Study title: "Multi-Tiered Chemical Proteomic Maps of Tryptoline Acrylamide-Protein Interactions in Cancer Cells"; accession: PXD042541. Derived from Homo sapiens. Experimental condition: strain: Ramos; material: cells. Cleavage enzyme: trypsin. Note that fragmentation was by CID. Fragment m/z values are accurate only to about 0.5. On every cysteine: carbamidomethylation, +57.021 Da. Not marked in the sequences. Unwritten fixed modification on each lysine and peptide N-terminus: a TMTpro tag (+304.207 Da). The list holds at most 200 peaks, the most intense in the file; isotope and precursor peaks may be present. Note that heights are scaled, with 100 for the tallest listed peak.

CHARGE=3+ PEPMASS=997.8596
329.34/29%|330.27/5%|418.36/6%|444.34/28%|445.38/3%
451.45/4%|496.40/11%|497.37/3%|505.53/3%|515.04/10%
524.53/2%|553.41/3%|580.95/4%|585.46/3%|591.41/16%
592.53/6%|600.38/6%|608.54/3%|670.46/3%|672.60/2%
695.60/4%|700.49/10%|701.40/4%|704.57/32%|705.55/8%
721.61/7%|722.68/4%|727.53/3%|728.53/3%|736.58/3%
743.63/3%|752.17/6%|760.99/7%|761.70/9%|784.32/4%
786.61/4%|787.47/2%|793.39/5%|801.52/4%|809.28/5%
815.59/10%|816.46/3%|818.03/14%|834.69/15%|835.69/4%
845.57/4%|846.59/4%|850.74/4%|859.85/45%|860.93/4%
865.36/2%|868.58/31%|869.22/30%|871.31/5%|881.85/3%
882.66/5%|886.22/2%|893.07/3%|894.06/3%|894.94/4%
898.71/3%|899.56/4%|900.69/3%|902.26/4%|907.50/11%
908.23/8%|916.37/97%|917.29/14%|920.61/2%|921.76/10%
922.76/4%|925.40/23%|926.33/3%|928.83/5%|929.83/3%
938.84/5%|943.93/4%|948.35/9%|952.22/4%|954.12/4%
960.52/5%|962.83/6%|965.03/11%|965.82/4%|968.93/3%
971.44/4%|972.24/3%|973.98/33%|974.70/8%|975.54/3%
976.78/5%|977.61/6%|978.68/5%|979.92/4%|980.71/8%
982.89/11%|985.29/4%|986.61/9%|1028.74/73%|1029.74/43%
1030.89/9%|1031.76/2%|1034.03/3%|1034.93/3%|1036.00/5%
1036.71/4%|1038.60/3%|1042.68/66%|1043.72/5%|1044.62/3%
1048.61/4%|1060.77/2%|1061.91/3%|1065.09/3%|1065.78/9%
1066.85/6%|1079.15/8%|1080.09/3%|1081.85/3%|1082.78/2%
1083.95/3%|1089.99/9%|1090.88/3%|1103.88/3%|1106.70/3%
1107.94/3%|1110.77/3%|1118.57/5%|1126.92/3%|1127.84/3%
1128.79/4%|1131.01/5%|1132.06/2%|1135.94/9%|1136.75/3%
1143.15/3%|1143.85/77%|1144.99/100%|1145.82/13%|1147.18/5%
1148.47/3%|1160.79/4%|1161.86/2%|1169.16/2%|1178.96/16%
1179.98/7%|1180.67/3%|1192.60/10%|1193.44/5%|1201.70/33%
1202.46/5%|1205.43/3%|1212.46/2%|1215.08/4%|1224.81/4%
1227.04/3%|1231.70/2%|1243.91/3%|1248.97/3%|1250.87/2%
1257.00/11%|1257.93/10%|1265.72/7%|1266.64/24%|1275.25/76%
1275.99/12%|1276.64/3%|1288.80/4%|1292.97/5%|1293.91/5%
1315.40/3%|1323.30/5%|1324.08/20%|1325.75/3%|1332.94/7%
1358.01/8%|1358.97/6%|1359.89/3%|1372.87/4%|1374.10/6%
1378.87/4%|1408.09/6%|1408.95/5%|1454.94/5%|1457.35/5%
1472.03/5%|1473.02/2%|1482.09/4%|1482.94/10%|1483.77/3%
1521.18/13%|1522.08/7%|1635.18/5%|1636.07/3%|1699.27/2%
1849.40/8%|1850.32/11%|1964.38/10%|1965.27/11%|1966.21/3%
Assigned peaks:
329.34	y3 +PGR
444.34	y4 +D
591.41	y5 +F
704.57	y6 +L
1028.74	y9 +PNL
515.04	y9++
1143.85	y10 +D
1257.00	y11 +L
1358.01	y12 +T
736.58	y13++ +N
907.50	y16++ +NDL
505.53	b2 +LS
721.61	b4 +SE
834.69	b5 +L
921.76	b6 +S
1065.78	b8 +GS
1178.96	b9 +I
1292.97	b10 +N
818.03	b13++ +DLN
868.58	b14++ +T
925.40	b15++ +L
982.89	b16++ +D
1144.99	b19++ +PNL
1160.79	b9-H2O
859.85	b14-H2O++
916.37	b15-H2O++
973.98	b16-H2O++
1135.94	b19-H2O++
445.38	y4 13C
705.55	y6 13C
722.68	b4 13C
835.69	b5 13C
922.76	b6 13C
1029.74	y9 13C
1066.85	b8 13C
1161.86	b9-H2O 13C
1179.98	b9 13C
1257.93	y11 13C
1293.91	b10 13C
1358.97	y12 13C
Match: LSSELSGSINDLNTLDPNLLFDPGR
Estimated confidence: 99%
Other contenders: nothing close
Mods: only the fixed ones
Molecular formula: C124[13C]7H212N32[15N]2O45
Calculated mass: 2990.5521 Da
Share of listed intensity explained: 46%
Bond coverage: 16 of 24
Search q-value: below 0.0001
Species: Homo sapiens
Order taken from the database: L1-S2, S3-E4, G7-S8, D11-L12, P17-L19, P23-R25